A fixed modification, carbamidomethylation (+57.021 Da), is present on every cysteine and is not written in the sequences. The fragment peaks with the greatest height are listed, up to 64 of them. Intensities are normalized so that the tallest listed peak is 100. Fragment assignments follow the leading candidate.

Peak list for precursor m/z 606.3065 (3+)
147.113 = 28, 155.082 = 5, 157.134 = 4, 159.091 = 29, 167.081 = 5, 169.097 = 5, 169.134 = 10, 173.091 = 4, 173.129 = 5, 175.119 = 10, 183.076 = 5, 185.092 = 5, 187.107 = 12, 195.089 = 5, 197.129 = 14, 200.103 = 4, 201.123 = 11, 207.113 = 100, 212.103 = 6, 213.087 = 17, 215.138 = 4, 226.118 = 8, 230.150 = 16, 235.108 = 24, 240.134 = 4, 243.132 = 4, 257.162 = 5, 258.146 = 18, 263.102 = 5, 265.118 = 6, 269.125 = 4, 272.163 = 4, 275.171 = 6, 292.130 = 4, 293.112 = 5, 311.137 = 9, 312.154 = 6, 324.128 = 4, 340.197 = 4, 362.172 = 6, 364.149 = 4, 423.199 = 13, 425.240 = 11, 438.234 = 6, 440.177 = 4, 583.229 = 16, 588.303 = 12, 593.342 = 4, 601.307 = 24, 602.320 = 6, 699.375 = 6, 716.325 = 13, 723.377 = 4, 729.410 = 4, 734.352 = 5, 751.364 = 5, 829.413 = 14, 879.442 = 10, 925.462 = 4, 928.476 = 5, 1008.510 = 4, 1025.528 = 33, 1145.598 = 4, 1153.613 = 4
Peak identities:
147.113  y1
169.134  internal PV-CO
197.129  internal PV
200.103  internal AQ
207.113  a2
230.150  internal TK
235.108  b2
257.162  y2-H2O
258.146  y2-NH3
265.118  internal YE-CO
275.171  y2
292.130  internal YQ
293.112  internal YE
364.149  b3
425.240  internal PVLD
438.234  y3
588.303  internal PVLDY
716.325  y5
751.364  internal PVLDYY
829.413  y6
928.476  y7
1008.510  y8-NH3
1025.528  y8
Proposed peptide: AYEAQTKPVLDYYQK
ID confidence: almost certain
PTMs: none
Theoretical neutral mass: 1815.9043 Da
Error: -3.7 ppm
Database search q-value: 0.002
Order not fixed by the main ion series: A1-Y2, A4-K7, D11-Y12

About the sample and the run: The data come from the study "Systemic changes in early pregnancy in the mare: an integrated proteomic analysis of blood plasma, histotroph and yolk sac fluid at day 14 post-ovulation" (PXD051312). Species sampled: Equus caballus. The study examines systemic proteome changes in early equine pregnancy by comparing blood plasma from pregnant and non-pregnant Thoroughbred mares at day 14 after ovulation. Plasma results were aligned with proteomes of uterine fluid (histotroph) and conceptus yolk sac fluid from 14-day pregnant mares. Plasma lysed in Na2CO3 with inhibitors, sonicated, urea/thiourea denatured, reduced (DTT), alkylated (iodoacetamide), Lys-C/trypsin digested, lipids precipitated with formic acid, desalted; processed in batches of 12; LC-MS/MS on Orbitrap (Exactive Plus / Exploris 480). Digestion of the proteins employed trypsin. The data were collected using HCD fragmentation.